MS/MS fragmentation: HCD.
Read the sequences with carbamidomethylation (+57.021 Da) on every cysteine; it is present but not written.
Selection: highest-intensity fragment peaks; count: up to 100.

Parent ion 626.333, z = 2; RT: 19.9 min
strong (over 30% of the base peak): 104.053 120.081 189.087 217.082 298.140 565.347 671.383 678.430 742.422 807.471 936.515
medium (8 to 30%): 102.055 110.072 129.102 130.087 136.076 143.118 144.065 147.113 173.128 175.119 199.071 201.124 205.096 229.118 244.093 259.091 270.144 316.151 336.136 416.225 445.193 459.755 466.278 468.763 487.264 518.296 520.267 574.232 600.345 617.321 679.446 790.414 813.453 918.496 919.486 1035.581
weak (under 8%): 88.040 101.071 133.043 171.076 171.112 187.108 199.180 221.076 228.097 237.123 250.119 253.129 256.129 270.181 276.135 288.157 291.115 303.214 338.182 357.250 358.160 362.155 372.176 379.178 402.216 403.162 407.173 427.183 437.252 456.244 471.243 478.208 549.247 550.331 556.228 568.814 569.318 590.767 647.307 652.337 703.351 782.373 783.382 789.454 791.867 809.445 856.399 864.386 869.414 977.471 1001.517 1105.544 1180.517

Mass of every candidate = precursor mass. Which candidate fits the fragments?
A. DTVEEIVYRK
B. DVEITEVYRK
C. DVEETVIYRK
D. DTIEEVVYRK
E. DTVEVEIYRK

Option A.

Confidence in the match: secure
Fragment annotation: [(88.040, "a1"), (102.055, "Imm-E"), (129.102, "y1-H2O"), (130.087, "y1-NH3"), (136.076, "Imm-Y"), (147.113, "y1"), (173.128, "int(TV-CO)"), (189.087, "a2"), (199.071, "b2-H2O"), (201.124, "int(TV)"), (217.082, "b2"), (229.118, "int(VE)"), (259.091, "int(EE)"), (288.157, "a3"), (298.140, "b3-H2O"), (303.214, "y2"), (316.151, "b3"), (358.160, "int(VEE)"), (372.176, "int(EEI)"), (427.183, "b4-H2O"), (445.193, "b4"), (459.755, "y7-H2O²⁺"), (466.278, "y3"), (468.763, "y7²⁺"), (471.243, "int(VEEI)"), (518.296, "y8²⁺"), (556.228, "b5-H2O"), (565.347, "y4"), (568.814, "y9²⁺"), (569.318, "y9²⁺ isotope"), (574.232, "b5"), (617.321, "precursor-H2O²⁺"), (678.430, "y5"), (789.454, "y6-H2O"), (807.471, "y6"), (918.496, "y7-H2O"), (919.486, "y7-NH3"), (936.515, "y7"), (1035.581, "y8"), (1105.544, "b9")]